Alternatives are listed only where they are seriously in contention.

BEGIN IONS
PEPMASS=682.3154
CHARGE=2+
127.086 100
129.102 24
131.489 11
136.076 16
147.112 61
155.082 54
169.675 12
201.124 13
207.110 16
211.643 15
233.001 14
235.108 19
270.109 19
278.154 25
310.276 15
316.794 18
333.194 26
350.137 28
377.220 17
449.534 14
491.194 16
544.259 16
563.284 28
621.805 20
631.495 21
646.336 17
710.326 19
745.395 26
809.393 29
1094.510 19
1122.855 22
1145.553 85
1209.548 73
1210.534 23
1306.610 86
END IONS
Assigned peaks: {"a2": 127.086, "y12": 1306.610, "y11-CH4SO": 1145.553, "y11": 1209.548, "y1": 147.112, "b2": 155.082, "y7": 809.393, "y5": 563.284, "y7-CH4SO": 745.395, "y2": 278.154, "y1-H2O": 129.102, "y10": 1094.510, "y6": 710.326, "b3": 270.109, "y3": 377.220}
Proposed peptides:
1) GPN[Deamidated]GEVVM[Oxidation]GEVMK (high, 99%)
PTMs: deamidation on N3 and oxidation on M8; Calculated mass: 1362.6159 Da; Share of listed intensity explained: 66%; Precursor neutral mass: 1362.616 Da

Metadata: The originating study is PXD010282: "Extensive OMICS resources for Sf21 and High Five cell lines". Organisms in this study: Spodoptera frugiperda and Trichoplusia ni. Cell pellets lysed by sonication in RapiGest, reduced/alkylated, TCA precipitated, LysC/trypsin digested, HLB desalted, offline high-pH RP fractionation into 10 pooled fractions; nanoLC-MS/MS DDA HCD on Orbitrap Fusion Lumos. Conditions of this sample: strain: High Five; material: cells; extract: tryptic peptides, high pH reversed-phase prefractionated; method: MaxQuant Andromeda peak list, HCD FTMS. Proteolytic enzyme: trypsin. Note that fragments of known charge are reported as if singly charged.